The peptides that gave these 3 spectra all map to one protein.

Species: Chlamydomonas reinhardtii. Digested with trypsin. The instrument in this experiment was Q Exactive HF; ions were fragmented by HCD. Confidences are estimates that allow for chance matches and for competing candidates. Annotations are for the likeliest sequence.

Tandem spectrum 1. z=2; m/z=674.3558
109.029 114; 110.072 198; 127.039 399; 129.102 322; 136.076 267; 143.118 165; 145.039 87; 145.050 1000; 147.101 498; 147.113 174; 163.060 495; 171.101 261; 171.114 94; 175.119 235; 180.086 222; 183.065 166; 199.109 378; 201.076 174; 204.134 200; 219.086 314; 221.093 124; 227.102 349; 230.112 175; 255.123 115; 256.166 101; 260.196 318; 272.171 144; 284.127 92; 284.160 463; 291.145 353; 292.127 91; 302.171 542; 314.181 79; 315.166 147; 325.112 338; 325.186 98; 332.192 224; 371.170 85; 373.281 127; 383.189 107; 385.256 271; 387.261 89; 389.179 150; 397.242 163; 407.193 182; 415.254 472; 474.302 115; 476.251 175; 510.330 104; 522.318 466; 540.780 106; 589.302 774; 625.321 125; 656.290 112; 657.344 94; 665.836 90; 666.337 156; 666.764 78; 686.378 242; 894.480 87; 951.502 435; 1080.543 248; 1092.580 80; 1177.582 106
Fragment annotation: 175.119 is y1, 385.256 is y3, 522.318 is y4, 894.480 is y8, 951.502 is y9, 476.251 is y9++, 1080.543 is y10, 540.780 is y10++, 589.302 is y11++, 171.114 is b2, 143.118 is a2, 665.836 is p-NH3++, 284.127 is int PEG, 315.166 is int GGSL, 110.072 is imm. H
Likeliest peptide: VAPEGGSLDHPLR (prob. 99%)

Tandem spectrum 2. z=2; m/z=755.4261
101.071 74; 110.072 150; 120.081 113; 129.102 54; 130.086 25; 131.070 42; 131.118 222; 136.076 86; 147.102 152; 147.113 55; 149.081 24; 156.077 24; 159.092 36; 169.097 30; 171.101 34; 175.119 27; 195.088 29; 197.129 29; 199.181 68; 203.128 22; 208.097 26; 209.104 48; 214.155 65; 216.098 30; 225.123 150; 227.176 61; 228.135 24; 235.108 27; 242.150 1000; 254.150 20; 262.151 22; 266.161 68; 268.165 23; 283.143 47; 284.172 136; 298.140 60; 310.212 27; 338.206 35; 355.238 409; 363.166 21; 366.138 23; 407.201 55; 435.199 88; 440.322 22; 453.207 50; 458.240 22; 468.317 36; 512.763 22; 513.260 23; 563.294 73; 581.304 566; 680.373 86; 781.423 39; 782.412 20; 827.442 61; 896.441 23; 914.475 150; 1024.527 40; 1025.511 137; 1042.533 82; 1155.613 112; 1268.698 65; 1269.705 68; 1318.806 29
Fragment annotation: 147.113 is y1, 284.172 is y2, 581.304 is y5, 680.373 is y6, 827.442 is y7, 914.475 is y8, 1042.533 is y9, 1155.613 is y10, 1268.698 is y11, 242.150 is b2, 355.238 is b3, 468.317 is b4, 129.102 is y1-H2O, 130.086 is y1-NH3, 266.161 is y2-H2O, 563.294 is y5-H2O, 1024.527 is y9-H2O, 1025.511 is y9-NH3, 512.763 is y9-H2O++, 513.260 is y9-NH3++, 225.123 is b2-NH3, 338.206 is b3-NH3, 214.155 is a2, 440.322 is a4, 197.129 is int VP, 199.181 is int LL-CO, 209.104 is int AH, 216.098 is int QS, 227.176 is int LL, 235.108 is int SF, 298.140 is int PEA, 363.166 is int QSF, 435.199 is int PEAH, 101.071 is imm. Q, 110.072 is imm. H, 120.081 is imm. F, 1269.705 is y11 isotope
Likeliest peptide: LQLLQSFVPEAHK (prob. 99%)

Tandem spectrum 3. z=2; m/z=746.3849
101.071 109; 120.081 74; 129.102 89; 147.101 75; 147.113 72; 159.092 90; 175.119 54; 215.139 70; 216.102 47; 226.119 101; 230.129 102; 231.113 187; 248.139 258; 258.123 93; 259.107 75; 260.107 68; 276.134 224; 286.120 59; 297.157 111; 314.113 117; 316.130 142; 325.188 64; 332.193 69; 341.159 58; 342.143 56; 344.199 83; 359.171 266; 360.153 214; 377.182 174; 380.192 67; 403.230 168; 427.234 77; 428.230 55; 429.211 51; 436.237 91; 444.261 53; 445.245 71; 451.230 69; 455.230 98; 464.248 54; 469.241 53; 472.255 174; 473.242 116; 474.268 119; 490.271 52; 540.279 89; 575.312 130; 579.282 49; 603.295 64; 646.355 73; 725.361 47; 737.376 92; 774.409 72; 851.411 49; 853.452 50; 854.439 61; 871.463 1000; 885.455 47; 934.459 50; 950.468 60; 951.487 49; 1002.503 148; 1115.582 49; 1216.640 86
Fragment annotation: 147.113 is y1, 332.193 is y3, 403.230 is y4, 474.268 is y5, 575.312 is y6, 646.355 is y7, 774.409 is y9, 871.463 is y10, 436.237 is y10++, 1002.503 is y11, 1115.582 is y12, 1216.640 is y13, 276.134 is b2, 377.182 is b3, 490.271 is b4, 129.102 is y1-H2O, 853.452 is y10-H2O, 854.439 is y10-NH3, 427.234 is y10-H2O++, 258.123 is b2-H2O, 259.107 is b2-NH3, 359.171 is b3-H2O, 360.153 is b3-NH3, 472.255 is b4-H2O, 473.242 is b4-NH3, 603.295 is b5-H2O, 101.071 is a1, 248.139 is a2, 737.376 is p-H2O++, 215.139 is int TL, 226.119 is int PGA, 286.120 is int MPG, 297.157 is int PGAA, 469.241 is int PGAATA, 120.081 is imm. F
Likeliest peptide: QFTLMPGAATAAGQK (prob. 99%)

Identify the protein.
Calx-beta domain-containing protein (CHLRE_11g479600v5, A0A2K3D8M1).

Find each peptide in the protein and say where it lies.
VAPEGGSLDHPLR (318-330), LQLLQSFVPEAHK (486-498), QFTLMPGAATAAGQK (527-541).

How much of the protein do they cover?
Residues covered: 41; residues in the protein: 796; coverage: 5%.